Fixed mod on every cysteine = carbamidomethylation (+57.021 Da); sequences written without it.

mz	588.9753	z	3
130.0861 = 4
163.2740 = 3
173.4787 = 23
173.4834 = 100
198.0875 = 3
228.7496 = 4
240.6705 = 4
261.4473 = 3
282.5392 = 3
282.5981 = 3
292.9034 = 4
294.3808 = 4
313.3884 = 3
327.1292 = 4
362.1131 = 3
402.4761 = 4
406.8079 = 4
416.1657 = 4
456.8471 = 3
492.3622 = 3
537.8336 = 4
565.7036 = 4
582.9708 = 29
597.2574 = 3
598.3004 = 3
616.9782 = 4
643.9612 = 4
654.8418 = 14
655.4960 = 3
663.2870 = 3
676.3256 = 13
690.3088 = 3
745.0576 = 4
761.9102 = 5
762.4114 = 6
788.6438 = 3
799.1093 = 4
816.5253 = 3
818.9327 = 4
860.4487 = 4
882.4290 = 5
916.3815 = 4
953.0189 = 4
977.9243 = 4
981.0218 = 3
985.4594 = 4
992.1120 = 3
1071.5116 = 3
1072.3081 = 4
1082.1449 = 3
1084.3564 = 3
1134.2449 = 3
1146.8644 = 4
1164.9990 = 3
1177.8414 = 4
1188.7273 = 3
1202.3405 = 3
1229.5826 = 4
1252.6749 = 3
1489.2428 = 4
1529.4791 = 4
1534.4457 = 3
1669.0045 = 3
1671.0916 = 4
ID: QNTLLDVVAINDSGGVK plus a sodium ion in place of a proton (+21.982 Da), site not determined
Estimated probability: 0.40
Peaks accounted for: 676.3256 = y7, 860.4487 = y9, 598.3004 = y12(2+), 654.8418 = y13(2+), 761.9102 = y15(2+), 818.9327 = y16(2+), 130.0861 = y1-NH3, 327.1292 = b3-NH3, 690.3088 = b6-NH3, 582.9708 = parent-H2O(3+), 762.4114 = y15(2+) iso1

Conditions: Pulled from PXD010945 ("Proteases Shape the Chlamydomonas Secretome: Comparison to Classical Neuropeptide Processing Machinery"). Sample organism: Chlamydomonas reinhardtii. Recorded for this sample: material: soluble secretome of mating gametes; extract: SDS-PAGE gel slice, tryptic digest. Protease for the digest: trypsin. Fragmentation was carried out by HCD, with Orbitrap Fusion as the instrument.